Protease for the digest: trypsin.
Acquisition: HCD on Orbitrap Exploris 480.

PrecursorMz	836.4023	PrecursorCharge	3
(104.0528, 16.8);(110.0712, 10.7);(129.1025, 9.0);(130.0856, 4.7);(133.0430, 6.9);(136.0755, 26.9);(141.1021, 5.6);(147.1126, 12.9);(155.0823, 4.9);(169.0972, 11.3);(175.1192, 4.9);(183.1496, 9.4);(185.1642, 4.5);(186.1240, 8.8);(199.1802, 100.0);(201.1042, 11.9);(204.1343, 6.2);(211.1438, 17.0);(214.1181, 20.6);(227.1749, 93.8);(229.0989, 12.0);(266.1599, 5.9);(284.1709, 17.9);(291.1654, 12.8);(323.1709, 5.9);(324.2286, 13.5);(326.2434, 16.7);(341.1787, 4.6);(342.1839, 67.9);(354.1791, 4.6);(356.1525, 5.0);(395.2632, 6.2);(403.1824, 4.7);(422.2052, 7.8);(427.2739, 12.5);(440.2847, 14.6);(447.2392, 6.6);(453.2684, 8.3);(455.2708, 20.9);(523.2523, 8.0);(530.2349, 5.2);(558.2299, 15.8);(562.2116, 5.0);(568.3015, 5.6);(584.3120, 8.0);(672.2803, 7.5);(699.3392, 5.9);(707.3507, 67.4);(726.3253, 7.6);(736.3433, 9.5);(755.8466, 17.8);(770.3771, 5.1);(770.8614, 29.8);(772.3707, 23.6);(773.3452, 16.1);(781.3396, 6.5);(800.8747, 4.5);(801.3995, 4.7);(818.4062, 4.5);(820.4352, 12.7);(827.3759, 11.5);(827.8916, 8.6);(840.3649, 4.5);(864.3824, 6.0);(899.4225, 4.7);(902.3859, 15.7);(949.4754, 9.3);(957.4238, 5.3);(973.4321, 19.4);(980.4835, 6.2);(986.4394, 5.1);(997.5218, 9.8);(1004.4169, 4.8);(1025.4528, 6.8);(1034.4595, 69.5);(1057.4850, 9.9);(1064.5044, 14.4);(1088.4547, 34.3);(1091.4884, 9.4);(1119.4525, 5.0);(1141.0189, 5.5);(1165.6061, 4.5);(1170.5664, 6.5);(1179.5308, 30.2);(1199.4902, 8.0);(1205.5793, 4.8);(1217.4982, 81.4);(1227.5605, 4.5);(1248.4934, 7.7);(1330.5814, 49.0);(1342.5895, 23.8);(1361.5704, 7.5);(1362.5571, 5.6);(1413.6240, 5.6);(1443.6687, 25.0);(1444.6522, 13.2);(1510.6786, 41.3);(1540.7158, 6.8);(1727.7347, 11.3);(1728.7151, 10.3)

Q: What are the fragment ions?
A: y(1) +K = 147.11; y(2) +H = 284.17; y(3) +Y = 447.24; y(5) +PY = 707.35; y(5) 2+ = 354.18; y(6) +L = 820.44; y(7) +E = 949.48; y(8) +D = 1064.50; y(9) +D = 1179.53; y(10) +Y = 1342.59; y(11) +A = 1413.62; y(12) +P = 1510.68; y(12) 2+ = 755.85; y(14) +GC[Carbamidomethyl] = 1727.73; y(14) 2+ = 864.38; y(16) 2+ +SV = 957.42; y(18) 2+ +PG = 1034.46; y(19) 2+ +N = 1091.49; y(20) 2+ +V = 1141.02; b(2) +LI = 227.17; b(3) +V = 326.24; b(4) +N = 440.28; b(10) = 997.52; b(12) +PA = 1165.61; y(1)-H2O = 129.10; y(1)-NH3 = 130.09; y(2)-H2O = 266.16; y(18)-H2O 2+ = 1025.45; b(10)-NH3 = 980.48; b(15)-H2O = 1540.72; a(2) = 199.18; int(PA-CO) = 141.10; int(PG) = 155.08; int(PA) = 169.10; int(LP-CO) = 183.15; int(VN-CO) = 186.12; int(LP) = 211.14; int(VN) = 214.12; int(PGSV) = 341.18; int(PGSVGC[Carbamidomethyl]) = 558.23; int(PAYDD) = 562.21; imm(H) = 110.07; imm(C(cam)) = 133.04; imm(Y) = 136.08

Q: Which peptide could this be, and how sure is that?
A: LIVNPGSVGC[Carbamidomethyl]PAYDDELPYYHK, probability 99%

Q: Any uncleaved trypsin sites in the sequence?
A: No, none.

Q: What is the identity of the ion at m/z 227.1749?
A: Identity of m/z 227.1749: b(2) - the first 2 residues (LI), charge 1+.

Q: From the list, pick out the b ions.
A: b2, b3, b4, b10 and b12.